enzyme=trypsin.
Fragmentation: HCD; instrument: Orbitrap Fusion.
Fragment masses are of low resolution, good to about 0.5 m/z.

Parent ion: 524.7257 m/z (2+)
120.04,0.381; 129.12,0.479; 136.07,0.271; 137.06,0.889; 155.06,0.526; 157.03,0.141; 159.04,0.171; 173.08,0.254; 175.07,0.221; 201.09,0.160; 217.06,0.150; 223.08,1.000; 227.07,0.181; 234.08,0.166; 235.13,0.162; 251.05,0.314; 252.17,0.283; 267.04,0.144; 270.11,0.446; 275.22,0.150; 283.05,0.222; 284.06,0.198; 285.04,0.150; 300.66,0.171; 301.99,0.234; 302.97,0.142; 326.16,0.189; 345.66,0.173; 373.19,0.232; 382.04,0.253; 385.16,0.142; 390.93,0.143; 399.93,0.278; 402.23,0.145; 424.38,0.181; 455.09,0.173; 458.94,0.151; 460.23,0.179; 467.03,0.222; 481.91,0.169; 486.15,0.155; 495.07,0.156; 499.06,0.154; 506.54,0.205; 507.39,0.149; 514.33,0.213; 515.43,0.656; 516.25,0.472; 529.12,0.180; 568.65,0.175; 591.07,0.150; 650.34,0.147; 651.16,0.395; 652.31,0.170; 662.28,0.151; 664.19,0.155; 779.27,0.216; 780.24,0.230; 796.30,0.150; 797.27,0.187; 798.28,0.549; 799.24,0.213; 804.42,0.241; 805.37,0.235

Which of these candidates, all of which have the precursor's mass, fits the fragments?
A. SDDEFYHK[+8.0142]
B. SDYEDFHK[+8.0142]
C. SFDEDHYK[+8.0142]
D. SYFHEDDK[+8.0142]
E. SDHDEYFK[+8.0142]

It is D, SYFHEDDK[+8.0142].

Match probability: 99%
Fragment assignments: 120.04: Imm-F; 136.07: Imm-Y; 137.06: y1-H2O; 155.06: y1; 223.08: a2; 251.05: b2; 270.11: y2; 326.16: y5++; 385.16: y3; 515.43: precursor-H2O++; 651.16: y5; 652.31: y5 iso1; 664.19: b5; 779.27: b6; 780.24: y6-H2O; 798.28: y6; 799.24: y6 iso1